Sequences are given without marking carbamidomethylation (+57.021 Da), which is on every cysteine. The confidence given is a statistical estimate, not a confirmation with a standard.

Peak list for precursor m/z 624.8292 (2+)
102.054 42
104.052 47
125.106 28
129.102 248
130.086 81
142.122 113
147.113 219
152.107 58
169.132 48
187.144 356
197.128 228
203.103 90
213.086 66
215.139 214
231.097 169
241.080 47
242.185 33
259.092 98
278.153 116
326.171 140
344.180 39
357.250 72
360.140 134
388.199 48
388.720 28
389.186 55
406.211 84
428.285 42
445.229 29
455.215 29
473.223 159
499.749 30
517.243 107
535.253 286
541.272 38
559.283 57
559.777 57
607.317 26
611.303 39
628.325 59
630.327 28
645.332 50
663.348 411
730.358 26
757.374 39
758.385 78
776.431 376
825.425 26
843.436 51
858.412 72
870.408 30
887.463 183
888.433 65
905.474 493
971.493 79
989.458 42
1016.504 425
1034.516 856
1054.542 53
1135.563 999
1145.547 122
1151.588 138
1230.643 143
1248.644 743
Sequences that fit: {"LTEELKEQMK": "99%"}
Mods: none
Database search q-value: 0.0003
Order taken from the database: none
Fragment matches: {"147.11": "y1", "278.15": "y2", "406.21": "y3", "535.25": "y4", "663.35": "y5", "776.43": "y6", "388.72": "y6^2+", "905.47": "y7", "1034.52": "y8", "1135.56": "y9", "215.14": "b2", "344.18": "b3", "473.22": "b4", "843.44": "b7", "971.49": "b8", "129.10": "y1-H2O", "130.09": "y1-NH3", "388.20": "y3-H2O", "389.19": "y3-NH3", "517.24": "y4-H2O", "645.33": "y5-H2O", "887.46": "y7-H2O", "1016.50": "y8-H2O", "559.28": "y9-H2O^2+", "559.78": "y9-NH3^2+", "197.13": "b2-H2O", "326.17": "b3-H2O", "455.22": "b4-H2O", "825.43": "b7-H2O", "187.14": "a2", "445.23": "a4", "1248.64": "precursor", "203.10": "internal-TE-CO", "213.09": "internal-TE-H2O", "231.10": "internal-TE", "241.08": "internal-EE-H2O", "242.19": "internal-LK", "259.09": "internal-EE", "360.14": "internal-TEE", "102.05": "immonium E", "104.05": "immonium M"}

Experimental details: Protease for the digest: trypsin. Spectra from Orbitrap Fusion Lumos.